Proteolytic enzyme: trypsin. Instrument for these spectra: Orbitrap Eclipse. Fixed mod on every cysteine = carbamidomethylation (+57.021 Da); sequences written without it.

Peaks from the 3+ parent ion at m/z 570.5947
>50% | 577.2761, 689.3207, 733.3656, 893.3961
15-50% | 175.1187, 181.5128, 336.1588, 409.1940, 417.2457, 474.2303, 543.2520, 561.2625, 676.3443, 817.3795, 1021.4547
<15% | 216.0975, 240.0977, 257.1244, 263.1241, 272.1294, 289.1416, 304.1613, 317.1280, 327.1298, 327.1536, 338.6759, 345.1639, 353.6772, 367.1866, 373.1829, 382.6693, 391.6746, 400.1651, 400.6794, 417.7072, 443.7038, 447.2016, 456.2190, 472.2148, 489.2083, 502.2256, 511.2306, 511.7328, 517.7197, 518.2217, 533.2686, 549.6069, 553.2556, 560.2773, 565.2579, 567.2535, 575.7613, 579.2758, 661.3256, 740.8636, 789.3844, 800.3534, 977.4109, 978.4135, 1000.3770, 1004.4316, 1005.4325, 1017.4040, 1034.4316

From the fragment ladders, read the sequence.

The precursor appears at m/z 570.5947 with charge 3+; its neutral mass is 1708.762 Da.

Reading the y ions from the C-terminus, with water plus a proton (19.018) as the start:
y1 175.1187: +156.1009 = R
y2 304.1613: +129.0426 = E
y3 417.2457: +113.0844 = L/I
y4 577.2761: +160.0304 = C(+57.02)
y5 676.3443: +99.0682 = V
y6 733.3656: +57.0213 = G
y7 893.3961: +160.0305 = C(+57.02)
y8 1021.4547: +128.0586 = Q
Gap between the last y ion and the whole peptide (MH+): 688.31 = a gap that this step does not resolve

b fragments, read from the N-terminus, starting with one proton (1.007):
b ion 373.1829: +372.1756 = a gap consistent with W + W
b ion 474.2303: +101.0474 = T
b ion 561.2625: +87.0322 = S
b ion 689.3207: +128.0582 = Q
b ion 817.3795: +128.0588 = Q
b ion 977.4109: +160.0314 = C(+57.02)
b ion 1034.4316: +57.0207 = G

So far the sequence reads <372.1756>TSQQCGVCLER, with masses in place of the unread parts. L is written for L/I.

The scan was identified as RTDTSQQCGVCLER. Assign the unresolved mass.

RTD accounts for the 372.1756 gap (calc. 372.176).
The peptide's calculated mass is 1708.762 Da.

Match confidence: 99%
Peak annotations:
175.1187 → y1 +R
304.1613 → y2 +E
417.2457 → y3 +L
577.2761 → y4 +C
289.1416 → y4^2
676.3443 → y5 +V
338.6759 → y5^2
733.3656 → y6 +G
367.1866 → y6^2
893.3961 → y7 +C
447.2016 → y7^2
1021.4547 → y8 +Q
511.2306 → y8^2
373.1829 → b3 +RTD
474.2303 → b4 +T
561.2625 → b5 +S
689.3207 → b6 +Q
345.1639 → b6^2
817.3795 → b7 +Q
409.1940 → b7^2
977.4109 → b8 +C
489.2083 → b8^2
1034.4316 → b9 +G
517.7197 → b9^2
567.2535 → b10^2 +V
1004.4316 → y8-NH3
502.2256 → y8-H2O^2
456.2190 → b4-H2O
543.2520 → b5-H2O
272.1294 → b5-H2O^2
336.1588 → b6-H2O^2
800.3534 → b7-NH3
400.6794 → b7-NH3^2
1017.4040 → b9-NH3
533.2686 → a5
661.3256 → a6
789.3844 → a7
216.0975 → internal SQ
257.1244 → internal QQ
317.1280 → internal CGV
511.7328 → y8^2 M+1
978.4135 → b8 M+1
1005.4325 → y8-NH3 M+1